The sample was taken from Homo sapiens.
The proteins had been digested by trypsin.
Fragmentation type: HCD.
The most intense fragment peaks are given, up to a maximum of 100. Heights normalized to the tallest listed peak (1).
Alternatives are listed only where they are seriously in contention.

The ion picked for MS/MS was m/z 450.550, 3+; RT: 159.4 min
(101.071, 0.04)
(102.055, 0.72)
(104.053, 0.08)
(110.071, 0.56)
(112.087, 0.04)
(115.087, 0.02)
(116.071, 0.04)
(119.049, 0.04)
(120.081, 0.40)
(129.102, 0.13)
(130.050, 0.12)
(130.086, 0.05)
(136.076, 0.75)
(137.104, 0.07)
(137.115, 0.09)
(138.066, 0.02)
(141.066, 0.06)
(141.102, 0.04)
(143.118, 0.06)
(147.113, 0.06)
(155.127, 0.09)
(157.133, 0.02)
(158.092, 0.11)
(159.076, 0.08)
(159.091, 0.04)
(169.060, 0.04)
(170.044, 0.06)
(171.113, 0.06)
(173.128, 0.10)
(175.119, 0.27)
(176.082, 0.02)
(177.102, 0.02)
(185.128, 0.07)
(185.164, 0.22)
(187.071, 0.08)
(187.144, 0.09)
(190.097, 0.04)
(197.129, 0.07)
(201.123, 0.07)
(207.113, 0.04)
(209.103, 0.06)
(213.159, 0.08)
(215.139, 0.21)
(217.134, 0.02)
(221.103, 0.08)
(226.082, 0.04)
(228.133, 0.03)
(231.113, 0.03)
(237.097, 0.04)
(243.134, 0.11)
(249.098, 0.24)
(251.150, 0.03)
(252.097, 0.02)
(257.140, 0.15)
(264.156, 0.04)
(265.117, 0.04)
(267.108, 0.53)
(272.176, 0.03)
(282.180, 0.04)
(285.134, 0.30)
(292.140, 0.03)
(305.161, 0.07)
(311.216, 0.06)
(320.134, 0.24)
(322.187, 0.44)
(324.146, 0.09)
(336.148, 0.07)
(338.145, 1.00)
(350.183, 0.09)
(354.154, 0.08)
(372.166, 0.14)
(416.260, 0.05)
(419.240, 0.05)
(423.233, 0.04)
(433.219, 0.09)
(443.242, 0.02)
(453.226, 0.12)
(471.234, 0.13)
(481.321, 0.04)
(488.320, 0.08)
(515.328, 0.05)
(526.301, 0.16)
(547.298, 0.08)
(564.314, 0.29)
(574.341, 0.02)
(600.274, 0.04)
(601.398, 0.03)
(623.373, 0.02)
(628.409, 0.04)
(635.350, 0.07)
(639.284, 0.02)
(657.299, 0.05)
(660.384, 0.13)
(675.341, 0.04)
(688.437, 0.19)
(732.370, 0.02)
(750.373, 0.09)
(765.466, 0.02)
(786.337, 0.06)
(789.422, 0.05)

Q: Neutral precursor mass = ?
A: 1348.628 Da, obtained as 3 × (m/z − 1.00728).

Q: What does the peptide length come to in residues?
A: It contains 11 residues.

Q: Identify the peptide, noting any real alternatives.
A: HFSVEGQ[Deamidated]LEFR (prob. 90%)

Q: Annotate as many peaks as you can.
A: 102.055 -> E immonium, 110.071 -> H immonium, 112.087 -> R-17 immonium, 120.081 -> F immonium, 158.092 -> y(1)-17, 175.119 -> y(1), 257.140 -> a(2), 285.134 -> b(2), 305.161 -> y(2)-17, 322.187 -> y(2), 354.154 -> b(3)-18, 372.166 -> b(3), 433.219 -> y(3)-18, 443.242 -> a(4), 453.226 -> b(4)-18, 471.234 -> b(4), 564.314 -> y(4), 600.274 -> b(5), 639.284 -> b(6)-18, 657.299 -> b(6), 675.341 -> y(5)-18, 732.370 -> y(6)-18, 750.373 -> y(6), 786.337 -> b(7)

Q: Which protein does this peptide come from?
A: Heat shock protein HSP 90-alpha A2 (HSP90AA2P, Q14568), residues 327 to 337 (not unique: other genes encoding it, 4).